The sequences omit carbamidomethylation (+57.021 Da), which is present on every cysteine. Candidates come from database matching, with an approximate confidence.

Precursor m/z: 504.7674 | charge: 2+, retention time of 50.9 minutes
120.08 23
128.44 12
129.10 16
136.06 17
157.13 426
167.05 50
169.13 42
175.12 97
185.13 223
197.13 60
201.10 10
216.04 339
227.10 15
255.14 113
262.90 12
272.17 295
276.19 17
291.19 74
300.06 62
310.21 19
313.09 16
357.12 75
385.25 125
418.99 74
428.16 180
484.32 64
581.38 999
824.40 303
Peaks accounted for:
157.13: a(2)
169.13: int PV-CO
175.12: y(1)
185.13: b(2)
197.13: int PV
216.04: imm(Y(ph))
255.14: y(2)-NH3
272.17: y(2)
291.19: y(5)²⁺
310.21: int PVI
357.12: int LY[Phospho]
385.25: y(3)
428.16: b(3)
484.32: y(4)
581.38: y(5)
824.40: y(6)
Peptide call: ALY[Phospho]PVIPR
Chance of being right: 99%
Not ruled out: none
Monoisotopic mass: 1007.5205 Da | Precursor mass error: -0.3 ppm | Explained intensity: 91% | Measured neutral mass: 1007.520 Da | Order taken from the database: A1-L2

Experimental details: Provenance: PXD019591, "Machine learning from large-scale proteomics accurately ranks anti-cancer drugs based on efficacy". The biological material was derived from Homo sapiens. The protease here was trypsin. MS instrument: Q Exactive Plus.